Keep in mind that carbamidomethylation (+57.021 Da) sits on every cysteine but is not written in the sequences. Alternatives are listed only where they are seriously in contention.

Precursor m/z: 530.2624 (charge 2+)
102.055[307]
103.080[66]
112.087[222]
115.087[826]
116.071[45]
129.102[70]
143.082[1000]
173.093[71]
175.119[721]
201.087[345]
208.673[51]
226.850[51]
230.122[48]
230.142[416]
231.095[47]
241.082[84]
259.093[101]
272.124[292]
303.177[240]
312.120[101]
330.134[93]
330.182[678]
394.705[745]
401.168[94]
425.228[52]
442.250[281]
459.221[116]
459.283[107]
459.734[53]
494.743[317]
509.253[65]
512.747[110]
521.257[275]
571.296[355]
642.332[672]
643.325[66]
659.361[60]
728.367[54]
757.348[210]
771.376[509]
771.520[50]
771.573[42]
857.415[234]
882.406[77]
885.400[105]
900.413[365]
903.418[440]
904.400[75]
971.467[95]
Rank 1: AAEEAERQR [0.99]
PTMs: none
Molecular formula: C41H70N16O17
Theoretical neutral mass: 1058.5105 Da
Error: -0.2 ppm
Share of listed intensity explained: 82%
Source protein: Hepatocyte growth factor-regulated tyrosine kinase substrate (HGS, O14964)
Position in protein: 498-506
Species: Homo sapiens
Neutral mass: 1058.510 Da
Stretches of unproven order: A5-E6
Assigned peaks:
* 102.055 = immonium E
* 112.087 = immonium R-NH3
* 115.087 = a2
* 143.082 = b2
* 173.093 = int. AE-CO
* 175.119 = y1
* 201.087 = int. AE
* 241.082 = int. EE-H2O
* 259.093 = int. EE
* 272.124 = b3
* 303.177 = y2
* 330.182 = y5++
* 394.705 = y6++
* 401.168 = b4
* 442.250 = y3-NH3
* 459.221 = y7++
* 459.283 = y3
* 494.743 = y8++
* 521.257 = prec-H2O++
* 571.296 = y4-NH3
* 642.332 = y5-NH3
* 659.361 = y5
* 757.348 = b7
* 771.376 = y6-NH3
* 857.415 = a8
* 885.400 = b8
* 900.413 = y7-NH3
* 971.467 = y8-NH3

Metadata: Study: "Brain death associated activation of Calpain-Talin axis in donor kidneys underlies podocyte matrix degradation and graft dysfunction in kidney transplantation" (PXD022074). The sample derives from Homo sapiens. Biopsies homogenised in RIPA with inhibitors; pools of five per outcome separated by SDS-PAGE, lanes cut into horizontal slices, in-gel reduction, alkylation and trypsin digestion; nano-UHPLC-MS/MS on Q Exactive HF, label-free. The sample: run type: fraction series; material: kidney cortex biopsy, pooled; fraction: gel slice 08. Proteins were proteolysed with trypsin. MS used: Q Exactive HF.